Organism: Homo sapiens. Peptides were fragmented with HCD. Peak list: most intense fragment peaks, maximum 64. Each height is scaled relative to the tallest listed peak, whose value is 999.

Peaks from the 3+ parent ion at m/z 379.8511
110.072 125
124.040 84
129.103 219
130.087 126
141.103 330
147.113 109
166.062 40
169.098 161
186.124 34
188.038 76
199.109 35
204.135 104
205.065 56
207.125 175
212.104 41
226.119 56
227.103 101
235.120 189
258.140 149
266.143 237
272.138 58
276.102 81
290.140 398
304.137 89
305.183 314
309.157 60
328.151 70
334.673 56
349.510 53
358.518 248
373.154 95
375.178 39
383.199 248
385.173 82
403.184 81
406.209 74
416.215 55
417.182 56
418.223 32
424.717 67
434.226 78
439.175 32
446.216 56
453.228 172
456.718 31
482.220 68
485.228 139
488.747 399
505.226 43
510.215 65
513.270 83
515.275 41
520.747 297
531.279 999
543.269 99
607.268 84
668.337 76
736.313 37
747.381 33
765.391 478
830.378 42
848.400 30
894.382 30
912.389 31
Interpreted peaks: y_1 at 147.11 | y_2 at 204.14 | y_3 at 305.18 | y_4 at 434.23 | y_5 at 531.28 | y_5^2 at 266.14 | y_6 at 668.34 | y_6^2 at 334.67 | y_7 at 765.39 | y_7^2 at 383.20 | y_8^2 at 456.72 | y_9^2 at 485.23 | y_10^2 at 520.75 | b_2 at 169.10 | b_3 at 226.12 | b_4 at 373.15 | b_6 at 607.27 | b_6^2 at 304.14 | b_8^2 at 417.18 | y_1-H2O at 129.10 | y_1-NH3 at 130.09 | y_2-H2O at 186.12 | y_4-H2O at 416.22 | y_5-H2O at 513.27 | y_7-H2O at 747.38 | y_8-CH4SO^2 at 424.72 | y_9-CH4SO^2 at 453.23 | y_10-CH4SO^2 at 488.75 | b_4-CH4SO at 309.16 | b_5-CH4SO at 406.21 | b_6-CH4SO at 543.27 | a_2 at 141.10 | p-CH4SO^3 at 358.52 | internal PE-CO at 199.11 | internal GM(ox) at 205.07 | internal PH-CO at 207.13 | internal PE at 227.10 | internal PH at 235.12 | internal AGM(ox) at 276.10 | internal PET at 328.15 | internal PETG at 385.17 | internal GM(ox)PH at 439.18 | imm H at 110.07
Sequences that fit:
1) PAGM(ox)PHPETGK: 99%
Mods: oxidation on M4
Calculated mass: 1136.5284 Da
Mass error: +2.7 ppm
Organism: Homo sapiens